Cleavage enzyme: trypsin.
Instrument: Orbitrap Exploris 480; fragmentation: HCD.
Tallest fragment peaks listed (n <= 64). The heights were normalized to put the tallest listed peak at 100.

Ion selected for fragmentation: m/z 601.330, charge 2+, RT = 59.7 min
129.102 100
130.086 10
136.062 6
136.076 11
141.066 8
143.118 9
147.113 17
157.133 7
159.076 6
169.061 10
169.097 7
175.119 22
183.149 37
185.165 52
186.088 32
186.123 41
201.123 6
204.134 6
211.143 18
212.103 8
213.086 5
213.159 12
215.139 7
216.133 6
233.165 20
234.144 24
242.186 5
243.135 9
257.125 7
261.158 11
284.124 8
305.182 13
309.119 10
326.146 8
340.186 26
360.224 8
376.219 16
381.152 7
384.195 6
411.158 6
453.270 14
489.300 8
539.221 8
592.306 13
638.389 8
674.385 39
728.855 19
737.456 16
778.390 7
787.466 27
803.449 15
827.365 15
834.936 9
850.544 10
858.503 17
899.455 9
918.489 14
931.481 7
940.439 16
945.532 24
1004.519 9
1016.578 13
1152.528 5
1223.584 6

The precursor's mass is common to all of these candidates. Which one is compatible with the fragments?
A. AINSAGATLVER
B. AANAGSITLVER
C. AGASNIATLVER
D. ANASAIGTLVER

It's D: ANASAIGTLVER. Compare the matched b and y ions: 1 for A, 3 for B, 1 for C and 8 for D.

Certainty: 0.99
Identified fragments: b2-NH3+ at 169.061, y1+ at 175.119, b2+ at 186.088, b3+ at 257.125, b4-H2O+ at 326.146, y6+ at 674.385, y7+ at 787.466, y8+ at 858.503, y9+ at 945.532, y10+ at 1016.578